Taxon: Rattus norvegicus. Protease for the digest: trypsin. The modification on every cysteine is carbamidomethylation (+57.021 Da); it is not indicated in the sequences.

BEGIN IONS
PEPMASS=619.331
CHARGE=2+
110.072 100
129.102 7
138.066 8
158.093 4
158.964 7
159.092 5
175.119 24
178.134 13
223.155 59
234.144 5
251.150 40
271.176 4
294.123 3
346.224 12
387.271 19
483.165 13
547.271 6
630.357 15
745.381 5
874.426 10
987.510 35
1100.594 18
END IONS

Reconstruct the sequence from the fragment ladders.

Given a precursor m/z of 619.331 and a charge of 2+, the neutral mass equals 1236.647 Da.

y series from the C-terminal end, starting value H2O + H+ (19.018):
y1 175.119: +156.101 = R
y3 387.271: +212.152 = maybe L/I + V; order not shown
y5 630.357: +243.086 = maybe D + Q, or E + N, or G + W; order not shown
y6 745.381: +115.024 = D
y7 874.426: +129.045 = E
y8 987.510: +113.084 = L/I
y9 1100.594: +113.084 = L/I
Whole peptide (MH+) minus the last y ion: 137.06 = H

The steps fix HLLED[243.086 Da][212.152 Da]R, where a mass stands for residues that they leave open. Read L as L or I.

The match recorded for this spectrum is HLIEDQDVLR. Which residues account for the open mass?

- QD: calculated 243.086, observed 243.086
- VL: calculated 212.152, observed 212.152
The whole peptide comes to 1236.646 Da, against 1236.647 measured.

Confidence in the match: confident
Ions assigned:
* 175.119 = y1
* 387.271 = y3
* 630.357 = y5
* 745.381 = y6
* 874.426 = y7
* 987.510 = y8
* 1100.594 = y9
* 251.150 = b2
* 158.093 = y1-NH3
* 271.176 = y2-NH3
* 346.224 = b3-H2O
* 223.155 = a2
* 110.072 = H immonium